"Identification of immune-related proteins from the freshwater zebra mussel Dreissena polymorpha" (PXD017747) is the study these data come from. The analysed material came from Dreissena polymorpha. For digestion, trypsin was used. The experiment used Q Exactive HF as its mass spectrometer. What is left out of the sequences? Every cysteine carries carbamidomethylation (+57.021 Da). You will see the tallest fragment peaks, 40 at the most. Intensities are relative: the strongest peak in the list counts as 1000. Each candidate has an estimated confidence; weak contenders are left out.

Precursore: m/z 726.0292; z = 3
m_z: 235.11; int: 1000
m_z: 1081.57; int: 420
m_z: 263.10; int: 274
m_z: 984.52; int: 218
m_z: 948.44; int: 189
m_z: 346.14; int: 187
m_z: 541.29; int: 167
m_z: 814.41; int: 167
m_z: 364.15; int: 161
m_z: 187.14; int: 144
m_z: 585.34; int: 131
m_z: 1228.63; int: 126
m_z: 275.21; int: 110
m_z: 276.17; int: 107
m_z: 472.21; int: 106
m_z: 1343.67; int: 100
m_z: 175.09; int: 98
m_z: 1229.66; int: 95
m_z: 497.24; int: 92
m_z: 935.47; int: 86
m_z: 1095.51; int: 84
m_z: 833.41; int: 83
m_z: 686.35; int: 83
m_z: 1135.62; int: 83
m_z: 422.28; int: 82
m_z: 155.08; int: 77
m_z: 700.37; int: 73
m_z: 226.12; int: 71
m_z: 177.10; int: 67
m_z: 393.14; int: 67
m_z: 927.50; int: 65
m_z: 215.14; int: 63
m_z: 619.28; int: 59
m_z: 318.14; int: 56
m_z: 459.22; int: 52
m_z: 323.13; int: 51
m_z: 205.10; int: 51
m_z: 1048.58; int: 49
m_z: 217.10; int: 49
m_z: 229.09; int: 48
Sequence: DFTLNNKDFPGLNDYFKK (99%)
Mods: none | Formula: C101H146N24O30 | Calculated mass: 2175.0637 Da | Mass error: +1.0 ppm | Backbone bonds with an ion: 12 of 17 | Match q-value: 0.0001 | Protein: Maltase (DPMN_083432, A0A9D3Y8W0) | Location: 1353-1370 | Taxon: Dreissena polymorpha | Precursor neutral mass: 2175.066 Da | Order taken from the database: D1-F2, L4-K7
Assignments: [(275.21, "y2 +KK"), (422.28, "y3 +F"), (585.34, "y4 +Y"), (700.37, "y5 +D"), (814.41, "y6 +N"), (927.50, "y7 +L"), (984.52, "y8 +G"), (1081.57, "y9 +P"), (541.29, "y9^2"), (1228.63, "y10 +F"), (1343.67, "y11 +D"), (263.10, "b2 +DF"), (364.15, "b3 +T"), (833.41, "b7"), (948.44, "b8 +D"), (1095.51, "b9 +F"), (346.14, "b3-H2O"), (459.22, "b4-H2O"), (235.11, "a2"), (155.08, "internal PG"), (187.14, "internal TL-CO"), (215.14, "internal TL"), (229.09, "internal NN"), (276.17, "internal FK"), (393.14, "internal NDY"), (472.21, "internal NNKD"), (497.24, "internal PGLND")]